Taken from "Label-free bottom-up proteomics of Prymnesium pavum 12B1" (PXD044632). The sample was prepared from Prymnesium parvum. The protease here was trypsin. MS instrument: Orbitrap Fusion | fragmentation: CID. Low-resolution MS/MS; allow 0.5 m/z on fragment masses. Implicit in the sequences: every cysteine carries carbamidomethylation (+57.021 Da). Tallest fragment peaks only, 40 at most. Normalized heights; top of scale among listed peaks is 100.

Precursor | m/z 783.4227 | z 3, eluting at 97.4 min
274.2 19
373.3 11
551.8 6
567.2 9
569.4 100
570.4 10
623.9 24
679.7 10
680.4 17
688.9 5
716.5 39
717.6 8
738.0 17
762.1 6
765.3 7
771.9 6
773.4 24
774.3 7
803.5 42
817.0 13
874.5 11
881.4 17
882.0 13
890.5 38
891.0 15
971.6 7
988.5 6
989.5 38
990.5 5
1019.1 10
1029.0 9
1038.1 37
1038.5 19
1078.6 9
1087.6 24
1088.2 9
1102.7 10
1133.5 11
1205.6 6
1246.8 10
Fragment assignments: 274.2 (y2), 373.3 (y3), 569.4 (y5), 716.5 (y6), 803.5 (y7), 874.5 (y8), 989.5 (y9), 1102.7 (y10), 551.8 (y10 2+), 1133.5 (b11), 567.2 (b11 2+), 1246.8 (b12), 623.9 (b12 2+), 680.4 (b13 2+), 738.0 (b14 2+), 773.4 (b15 2+), 817.0 (b16 2+), 890.5 (b17 2+), 988.5 (b19 2+), 1038.1 (b20 2+), 1087.6 (b21 2+), 971.6 (y9-H2O), 881.4 (b17-H2O 2+), 1029.0 (b20-H2O 2+), 1078.6 (b21-H2O 2+), 570.4 (y5 13C), 717.6 (y6 13C), 990.5 (y9 13C)
Rank 1: GITNLHVPSDVIIDASM[Oxidation]PVVVR
Assignment confidence: 0.90
Alternative assignments: -
Precursor mass error: -4.6 ppm; Bonds covered: 10 of 21; From protein: Isocitrate dehydrogenase (NADP(+)) (AB1Y20_004663, A0AB34IZW7); Protein positions: 350-371; Species: Prymnesium parvum; Residues the ladder does not order: G1-V11, P18-V19